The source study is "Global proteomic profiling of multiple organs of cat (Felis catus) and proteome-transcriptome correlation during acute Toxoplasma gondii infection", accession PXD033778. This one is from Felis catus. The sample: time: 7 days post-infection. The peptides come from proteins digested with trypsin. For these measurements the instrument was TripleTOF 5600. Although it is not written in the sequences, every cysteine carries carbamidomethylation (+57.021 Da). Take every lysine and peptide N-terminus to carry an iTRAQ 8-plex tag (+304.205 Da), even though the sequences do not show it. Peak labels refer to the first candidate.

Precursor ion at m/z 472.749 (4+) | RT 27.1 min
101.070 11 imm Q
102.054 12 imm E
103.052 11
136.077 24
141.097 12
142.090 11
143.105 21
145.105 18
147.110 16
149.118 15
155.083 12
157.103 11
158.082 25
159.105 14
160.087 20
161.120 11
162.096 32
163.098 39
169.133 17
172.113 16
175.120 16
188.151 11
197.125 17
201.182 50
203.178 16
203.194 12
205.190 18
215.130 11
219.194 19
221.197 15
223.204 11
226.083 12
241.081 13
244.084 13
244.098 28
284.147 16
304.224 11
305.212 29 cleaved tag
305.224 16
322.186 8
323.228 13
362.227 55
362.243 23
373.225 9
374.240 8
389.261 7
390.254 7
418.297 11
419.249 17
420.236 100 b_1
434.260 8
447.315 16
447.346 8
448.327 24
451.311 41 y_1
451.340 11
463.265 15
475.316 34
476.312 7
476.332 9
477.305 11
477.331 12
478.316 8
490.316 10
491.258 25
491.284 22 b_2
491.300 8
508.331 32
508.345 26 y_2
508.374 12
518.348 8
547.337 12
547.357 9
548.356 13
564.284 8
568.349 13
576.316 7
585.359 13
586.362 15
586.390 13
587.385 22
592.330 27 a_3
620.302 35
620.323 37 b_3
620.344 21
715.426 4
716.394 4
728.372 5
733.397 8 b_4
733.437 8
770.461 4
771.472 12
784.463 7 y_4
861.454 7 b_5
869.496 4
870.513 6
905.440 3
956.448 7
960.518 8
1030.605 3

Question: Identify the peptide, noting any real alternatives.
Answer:
1. DAELQDQEFGK | 99%

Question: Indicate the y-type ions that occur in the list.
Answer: y1, y2 and y4.

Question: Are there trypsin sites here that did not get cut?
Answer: Zero missed sites.